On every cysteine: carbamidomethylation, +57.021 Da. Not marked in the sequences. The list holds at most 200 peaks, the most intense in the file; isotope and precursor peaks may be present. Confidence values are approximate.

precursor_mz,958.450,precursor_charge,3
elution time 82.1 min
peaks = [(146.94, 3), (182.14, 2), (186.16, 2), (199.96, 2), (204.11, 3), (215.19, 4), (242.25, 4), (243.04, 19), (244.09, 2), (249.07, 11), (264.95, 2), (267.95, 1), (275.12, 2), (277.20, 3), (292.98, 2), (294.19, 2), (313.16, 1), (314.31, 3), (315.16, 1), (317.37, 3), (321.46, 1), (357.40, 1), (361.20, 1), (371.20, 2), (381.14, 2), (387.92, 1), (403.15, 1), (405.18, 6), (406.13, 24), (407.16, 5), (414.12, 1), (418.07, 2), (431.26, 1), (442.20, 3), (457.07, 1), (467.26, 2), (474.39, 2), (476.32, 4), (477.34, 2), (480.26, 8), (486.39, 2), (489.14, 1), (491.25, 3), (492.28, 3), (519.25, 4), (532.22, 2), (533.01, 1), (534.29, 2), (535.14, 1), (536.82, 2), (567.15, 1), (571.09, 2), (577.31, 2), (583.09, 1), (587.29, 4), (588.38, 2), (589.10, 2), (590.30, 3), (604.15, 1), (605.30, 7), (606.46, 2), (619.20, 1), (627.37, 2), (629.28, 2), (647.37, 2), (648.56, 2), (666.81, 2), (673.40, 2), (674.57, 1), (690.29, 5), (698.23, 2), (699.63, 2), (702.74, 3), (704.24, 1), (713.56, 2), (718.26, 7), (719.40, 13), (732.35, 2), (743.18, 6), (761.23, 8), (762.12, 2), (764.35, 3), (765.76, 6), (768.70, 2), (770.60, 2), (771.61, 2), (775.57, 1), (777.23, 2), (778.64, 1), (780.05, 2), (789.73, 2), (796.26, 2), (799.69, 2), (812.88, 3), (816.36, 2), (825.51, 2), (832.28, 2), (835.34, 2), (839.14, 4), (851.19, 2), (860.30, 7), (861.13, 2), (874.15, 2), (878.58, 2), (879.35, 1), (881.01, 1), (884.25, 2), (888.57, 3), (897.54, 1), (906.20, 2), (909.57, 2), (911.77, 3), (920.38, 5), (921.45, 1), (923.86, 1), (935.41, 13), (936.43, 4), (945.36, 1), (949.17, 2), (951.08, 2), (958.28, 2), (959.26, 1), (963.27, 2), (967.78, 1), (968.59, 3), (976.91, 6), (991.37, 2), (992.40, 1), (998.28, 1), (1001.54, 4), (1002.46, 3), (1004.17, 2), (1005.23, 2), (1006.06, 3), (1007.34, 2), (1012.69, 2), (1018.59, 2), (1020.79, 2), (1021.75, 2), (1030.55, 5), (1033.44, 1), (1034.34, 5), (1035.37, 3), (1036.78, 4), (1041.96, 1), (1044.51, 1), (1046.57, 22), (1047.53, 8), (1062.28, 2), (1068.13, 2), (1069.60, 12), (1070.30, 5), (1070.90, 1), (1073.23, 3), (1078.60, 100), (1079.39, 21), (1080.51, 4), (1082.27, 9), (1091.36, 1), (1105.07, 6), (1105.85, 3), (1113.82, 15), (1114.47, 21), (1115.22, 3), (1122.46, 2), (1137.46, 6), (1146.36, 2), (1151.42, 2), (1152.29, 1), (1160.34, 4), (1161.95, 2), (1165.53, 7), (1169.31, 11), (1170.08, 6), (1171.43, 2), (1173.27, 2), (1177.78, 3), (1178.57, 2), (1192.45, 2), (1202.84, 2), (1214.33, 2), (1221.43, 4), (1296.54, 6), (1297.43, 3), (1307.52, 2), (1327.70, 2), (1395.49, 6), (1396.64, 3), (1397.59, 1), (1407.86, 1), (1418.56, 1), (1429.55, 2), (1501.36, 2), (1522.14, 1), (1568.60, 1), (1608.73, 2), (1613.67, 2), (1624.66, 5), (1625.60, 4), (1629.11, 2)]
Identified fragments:
- 204.11: y2 +GK
- 480.26: y4 +YI
- 764.35: y6 +HF
- 935.41: y8 +GN
- 1165.53: y10 +MV
- 1296.54: y11 +M
- 1624.66: y15
- 812.88: y15++
- 1001.54: y18++ +TM(ox)E
- 1078.60: y20++ +PG
- 719.40: y20+++
- 1114.47: y21++ +A
- 243.04: b2 +IE
- 406.13: b3 +Y
- 519.25: b4 +I
- 718.26: b6 +QA
- 1069.60: y20-H2O++
- 1046.57: b20-H2O++
- 1169.31: y22-H2O++ or y22-NH3++
- 407.16: b3 M+1
- 936.43: y8 M+1
- 1297.43: y11 M+1
- 1625.60: y15 M+1
Call: IEYIQAPGTM(ox)EGGDVMMVGNHFYIGK [98%]
Mods: oxidation on M10 | Matched intensity: 39% | Backbone bonds with an ion: 13 of 25 | Neutral mass: 2872.328 Da | Order taken from the database: I1-E2, P7-G8, T9-E11, G12-V15, M17-V18, G19-N20, H21-F22, Y23-I24, G25-K26

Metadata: Sample organism: Filifactor alocis. Recorded for this sample: material: cells; medium: fastidious anaerobe agar; time: 3 days; extract: tryptic digest (PreOmics iST). Proteolytic enzyme: trypsin. Tandem mass spectra were obtained on Orbitrap Fusion by means of HCD fragmentation. MS2 resolution: low (0.5 m/z tolerance).